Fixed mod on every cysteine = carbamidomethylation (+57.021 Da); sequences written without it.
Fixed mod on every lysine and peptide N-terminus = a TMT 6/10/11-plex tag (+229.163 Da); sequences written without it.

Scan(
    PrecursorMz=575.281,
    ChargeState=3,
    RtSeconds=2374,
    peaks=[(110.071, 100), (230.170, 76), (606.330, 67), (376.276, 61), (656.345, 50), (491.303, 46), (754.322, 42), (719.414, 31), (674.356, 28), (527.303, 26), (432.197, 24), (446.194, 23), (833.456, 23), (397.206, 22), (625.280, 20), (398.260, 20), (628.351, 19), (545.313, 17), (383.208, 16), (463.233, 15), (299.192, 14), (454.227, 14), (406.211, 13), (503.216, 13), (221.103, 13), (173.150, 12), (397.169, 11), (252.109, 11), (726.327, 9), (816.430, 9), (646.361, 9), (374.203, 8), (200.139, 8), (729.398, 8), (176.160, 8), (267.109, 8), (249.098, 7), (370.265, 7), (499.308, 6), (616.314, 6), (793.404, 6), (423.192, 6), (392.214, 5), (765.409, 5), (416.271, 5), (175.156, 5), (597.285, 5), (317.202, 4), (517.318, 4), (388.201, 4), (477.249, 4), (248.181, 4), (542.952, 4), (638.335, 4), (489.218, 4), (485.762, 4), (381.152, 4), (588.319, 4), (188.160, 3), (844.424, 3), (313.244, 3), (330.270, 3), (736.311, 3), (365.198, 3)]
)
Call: S[Phospho]VEEHNIDDK, firm, 99%
Calculated monoisotopic mass: 1722.8231 Da
Bond coverage: 8 of 9
Neutral mass: 1722.821 Da
Order not fixed by the main ion series: V2-E3
Fragment assignments:
376.276 y1
491.303 y2
606.330 y3
719.414 y4
833.456 y5
485.762 y6^2+
397.169 b1
625.280 b3
754.322 b4
446.194 b5^2+
503.216 b6^2+
588.319 y3-H2O
816.430 y5-NH3
477.249 y6-NH3^2+
398.260 b2-H3PO4
527.303 b3-H3PO4
656.345 b4-H3PO4
736.311 b4-H2O
793.404 b5-H3PO4
397.206 b5-H3PO4^2+
454.227 b6-H3PO4^2+
597.285 a3
726.327 a4
249.098 int(EH-H2O)
252.109 int(HN)
267.109 int(EH)
381.152 int(EHN)
110.071 imm(H)
230.170 whole tag

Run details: Organism of origin: Plasmodium falciparum 3D7. Sample conditions: strain: 3D7 DiCre PP7-HA:loxP; material: schizonts (saponin-lysed parasite pellet); medium: RPMI 1640 with Albumax II in human erythrocytes; extract: SMOAC phosphopeptide enrichment, basic reversed-phase fractionation; tmt channels: vehicle (DMSO) vs rapamycin-induced PP7 disruption, 5 each; fraction: fraction 4. The enzyme used for digestion was trypsin. Data were collected with HCD fragmentation on Orbitrap Eclipse.